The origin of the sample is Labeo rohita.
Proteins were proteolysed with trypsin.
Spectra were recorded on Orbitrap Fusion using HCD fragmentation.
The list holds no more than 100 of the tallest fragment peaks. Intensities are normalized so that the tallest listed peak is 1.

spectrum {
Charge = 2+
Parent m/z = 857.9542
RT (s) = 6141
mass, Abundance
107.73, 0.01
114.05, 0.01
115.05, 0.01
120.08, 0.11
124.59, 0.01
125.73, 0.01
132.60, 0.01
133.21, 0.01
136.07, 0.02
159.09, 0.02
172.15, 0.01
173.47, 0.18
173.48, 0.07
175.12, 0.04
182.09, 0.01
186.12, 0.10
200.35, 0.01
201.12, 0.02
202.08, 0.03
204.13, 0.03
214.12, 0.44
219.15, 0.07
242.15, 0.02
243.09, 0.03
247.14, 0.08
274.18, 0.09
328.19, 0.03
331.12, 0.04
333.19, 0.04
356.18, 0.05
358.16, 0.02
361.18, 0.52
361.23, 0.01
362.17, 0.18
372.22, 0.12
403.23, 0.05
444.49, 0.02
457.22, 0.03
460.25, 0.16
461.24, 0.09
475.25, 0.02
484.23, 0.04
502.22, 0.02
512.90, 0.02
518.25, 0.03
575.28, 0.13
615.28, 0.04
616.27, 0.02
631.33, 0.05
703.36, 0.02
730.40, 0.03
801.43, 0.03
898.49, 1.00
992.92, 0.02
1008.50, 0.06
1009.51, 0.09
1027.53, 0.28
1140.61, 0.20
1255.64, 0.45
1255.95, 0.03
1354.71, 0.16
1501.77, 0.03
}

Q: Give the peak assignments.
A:
- 175.12: y(1)
- 274.18: y(2)
- 403.23: y(3)
- 518.25: y(4)
- 631.33: y(5)
- 730.40: y(6)
- 801.43: y(7)
- 898.49: y(8)
- 1027.53: y(9)
- 1140.61: y(10)
- 1255.64: y(11)
- 1354.71: y(12)
- 1501.77: y(13)
- 115.05: b(1)
- 214.12: b(2)
- 361.18: b(3)
- 460.25: b(4)
- 575.28: b(5)
- 1009.51: y(9)-H2O
- 186.12: a(2)
- 333.19: a(3)
- 219.15: int VF-CO
- 247.14: int VF
- 328.19: int VDL
- 358.16: int DLE
- 362.17: int FVD
- 457.22: int VDLE
- 475.25: int FVDL
- 120.08: imm. F

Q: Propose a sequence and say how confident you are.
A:
- (+43.01)-AVFVDLEPAVIDEVR | 0.90

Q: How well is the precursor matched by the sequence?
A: By calculation the m/z is 857.9542, which means an error of +0.1 ppm.

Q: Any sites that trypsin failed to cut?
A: Count: 0.

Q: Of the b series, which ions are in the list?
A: b1, b2, b3, b4 and b5.